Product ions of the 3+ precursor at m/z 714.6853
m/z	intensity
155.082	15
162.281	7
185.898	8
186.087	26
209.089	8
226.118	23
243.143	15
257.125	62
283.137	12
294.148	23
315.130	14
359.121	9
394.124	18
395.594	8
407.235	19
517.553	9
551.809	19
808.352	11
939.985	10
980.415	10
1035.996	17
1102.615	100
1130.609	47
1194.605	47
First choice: AGADDYLNKPFDSEVLLM(ox)K
Match confidence: high, 90%
Alternatives: none in contention
Modified residues: oxidation on M18; Bonds covered: 5 of 18; Order not shown by the fragments: G2-D4, D5-K9, P10-L16, M18-K19
Assigned peaks: {"y10-CH4SO": 1130.61, "y10": 1194.61, "y2": 294.15, "y3": 407.24, "internal-DDY": 394.12, "y18²⁺": 1036.00, "b4": 315.13, "internal-GADD": 359.12}

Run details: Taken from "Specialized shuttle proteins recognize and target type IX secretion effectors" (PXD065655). The biological source of the sample is Flavobacterium johnsoniae. The digestion used trypsin. MS used: Q Exactive Plus. Multiply charged fragments may be listed at their singly charged m/z, since the data were charge-deconvoluted.